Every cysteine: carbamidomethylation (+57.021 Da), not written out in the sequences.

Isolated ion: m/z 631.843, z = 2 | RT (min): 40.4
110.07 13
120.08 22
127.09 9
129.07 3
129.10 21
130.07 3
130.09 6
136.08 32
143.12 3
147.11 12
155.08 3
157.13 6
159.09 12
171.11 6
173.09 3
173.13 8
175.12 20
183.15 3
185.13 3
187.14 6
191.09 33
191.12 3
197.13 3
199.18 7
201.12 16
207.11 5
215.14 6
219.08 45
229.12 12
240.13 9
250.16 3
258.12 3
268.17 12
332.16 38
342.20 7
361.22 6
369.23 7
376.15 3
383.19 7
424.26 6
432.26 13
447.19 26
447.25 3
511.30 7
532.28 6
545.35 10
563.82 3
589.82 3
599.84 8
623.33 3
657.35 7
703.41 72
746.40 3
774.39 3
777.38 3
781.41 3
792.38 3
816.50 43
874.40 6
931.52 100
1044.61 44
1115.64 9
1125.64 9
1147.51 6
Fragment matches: {"y1": 175.12, "y3": 361.22, "y4": 432.26, "y5": 545.35, "y7": 703.41, "y8": 816.50, "y9": 931.52, "y10": 1044.61, "y11": 1115.64, "b2": 219.08, "b3": 332.16, "b4": 447.19, "b2-CH4SO": 155.08, "b3-CH4SO": 268.17, "b4-CH4SO": 383.19, "a2": 191.09, "p-CH4SO++": 599.84, "p-NH3++": 623.33, "int AL-CO": 157.13, "int SL-CO": 173.13, "int AL": 185.13, "int SL": 201.12, "int LD": 229.12, "int LDL": 342.20}
Peptide: M(+15.99)ALDLASLASVR
Confidence: almost certain, 99%
Modifications: oxidation on M1
Elemental formula: C53H95N15O18S
Monoisotopic mass: 1261.6700 Da
Matched intensity: 67%
Cleavages seen: 9 of 11
Source protein: Dehydrogenase/reductase SDR family member 13 (DHRS13, Q6UX07)
Species: Homo sapiens
Residues whose order the peaks leave open: A6-S7, S10-V11

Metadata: The sample was taken from Homo sapiens. Dissociation method: HCD.